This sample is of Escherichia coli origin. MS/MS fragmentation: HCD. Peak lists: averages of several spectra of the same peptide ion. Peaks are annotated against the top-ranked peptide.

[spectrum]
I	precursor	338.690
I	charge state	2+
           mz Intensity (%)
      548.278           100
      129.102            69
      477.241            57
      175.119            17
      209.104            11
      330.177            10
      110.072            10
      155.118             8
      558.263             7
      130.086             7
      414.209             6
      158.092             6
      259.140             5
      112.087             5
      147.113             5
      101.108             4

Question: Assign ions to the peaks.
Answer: 175.12 (y1) | 477.24 (y5) | 548.28 (y6) | 158.09 (y1-NH3) | 259.14 (y2-NH3) | 101.11 (a1) | 330.18 (parent-NH3++) | 112.09 (R-NH3 immonium)

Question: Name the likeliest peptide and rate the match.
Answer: KAGGSTR
P(correct): 0.99

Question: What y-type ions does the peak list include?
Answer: y1, y5 and y6.

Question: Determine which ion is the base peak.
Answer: mz=548.278; ion=y6; description=the last 6 residues (AGGSTR), charge 1+

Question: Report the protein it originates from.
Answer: Large ribosomal subunit protein bL27 (rpmA, P0A7L8), residues 5 to 11.